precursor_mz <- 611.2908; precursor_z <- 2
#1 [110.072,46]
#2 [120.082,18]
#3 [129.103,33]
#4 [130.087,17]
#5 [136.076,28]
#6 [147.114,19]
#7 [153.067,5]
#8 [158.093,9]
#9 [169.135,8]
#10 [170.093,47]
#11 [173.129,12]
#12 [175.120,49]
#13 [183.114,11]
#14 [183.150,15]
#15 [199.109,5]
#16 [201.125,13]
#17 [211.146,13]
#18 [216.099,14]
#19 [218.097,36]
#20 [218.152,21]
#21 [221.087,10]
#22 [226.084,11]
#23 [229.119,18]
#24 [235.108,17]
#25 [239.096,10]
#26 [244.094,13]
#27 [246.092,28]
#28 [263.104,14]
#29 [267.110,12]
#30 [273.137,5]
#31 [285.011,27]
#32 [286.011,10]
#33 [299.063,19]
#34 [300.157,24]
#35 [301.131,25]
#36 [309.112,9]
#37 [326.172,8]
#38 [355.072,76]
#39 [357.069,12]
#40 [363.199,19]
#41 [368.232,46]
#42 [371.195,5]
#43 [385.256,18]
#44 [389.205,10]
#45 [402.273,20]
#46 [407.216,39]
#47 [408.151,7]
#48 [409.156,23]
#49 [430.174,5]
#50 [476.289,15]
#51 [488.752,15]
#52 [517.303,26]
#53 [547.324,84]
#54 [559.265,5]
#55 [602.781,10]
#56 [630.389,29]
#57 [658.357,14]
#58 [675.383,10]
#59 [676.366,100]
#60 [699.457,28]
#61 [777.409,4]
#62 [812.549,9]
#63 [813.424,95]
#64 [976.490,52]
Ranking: {"NMYHQ[+0.9840]ALSTR": "confident, 99%"}
Formula: C51H80N16O17S | Precursor mass error: +5.1 ppm | Matched intensity: 51% | Residues whose order the peaks leave open: N1-M2, S8-T9
Annotated peaks: 110.072 (Imm-H), 136.076 (Imm-Y), 158.093 (y(1)-NH3), 173.129 (internal LS-CO), 175.120 (y(1)), 183.114 (internal LS-H2O), 201.125 (internal LS), 218.097 (a(2)), 246.092 (b(2)), 267.110 (internal HQ[+0.9840]), 273.137 (internal YH-CO), 301.131 (internal YH), 363.199 (y(3)), 407.216 (y(7)^2), 409.156 (b(3)), 430.174 (internal YHQ[+0.9840]), 476.289 (y(4)), 488.752 (y(8)^2), 547.324 (y(5)), 602.781 (precursor-NH3^2), 658.357 (y(6)-H2O), 676.366 (y(6)), 813.424 (y(7)), 976.490 (y(8))

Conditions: The sample was obtained from Homo sapiens. Ion dissociation was performed by HCD.